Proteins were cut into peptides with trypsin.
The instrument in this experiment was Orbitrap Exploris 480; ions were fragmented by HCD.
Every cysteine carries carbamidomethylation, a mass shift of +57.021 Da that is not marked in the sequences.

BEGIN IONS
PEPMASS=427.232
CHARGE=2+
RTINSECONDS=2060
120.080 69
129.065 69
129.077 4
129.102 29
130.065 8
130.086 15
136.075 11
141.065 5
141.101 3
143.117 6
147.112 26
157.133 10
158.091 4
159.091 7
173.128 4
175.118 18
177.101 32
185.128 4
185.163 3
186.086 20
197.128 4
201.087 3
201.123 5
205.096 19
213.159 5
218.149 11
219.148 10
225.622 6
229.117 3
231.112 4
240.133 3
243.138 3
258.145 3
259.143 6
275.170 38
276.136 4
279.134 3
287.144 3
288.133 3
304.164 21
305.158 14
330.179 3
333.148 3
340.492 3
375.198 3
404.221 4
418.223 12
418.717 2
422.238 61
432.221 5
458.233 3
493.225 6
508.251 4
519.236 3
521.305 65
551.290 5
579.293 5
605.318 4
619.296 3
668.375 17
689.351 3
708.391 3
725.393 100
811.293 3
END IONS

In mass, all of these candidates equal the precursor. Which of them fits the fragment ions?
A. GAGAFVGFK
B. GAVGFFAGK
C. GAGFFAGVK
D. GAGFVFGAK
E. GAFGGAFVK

The answer is D.

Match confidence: 99%
Peak identities: 120.08 -> imm. F, 129.07 -> b2, 129.10 -> y1-H2O, 130.09 -> y1-NH3, 147.11 -> y1, 158.09 -> a3, 177.10 -> internal-GF-CO, 186.09 -> b3, 201.12 -> y2-NH3, 205.10 -> internal-GF, 218.15 -> y2, 258.15 -> y3-NH3, 275.17 -> y3, 304.16 -> internal-GFV, 375.20 -> internal-AGFV, 418.22 -> precursor-H2O²⁺, 418.72 -> precursor-NH3²⁺, 422.24 -> y4, 432.22 -> b5, 521.31 -> y5, 551.29 -> a6, 579.29 -> b6, 668.38 -> y6, 725.39 -> y7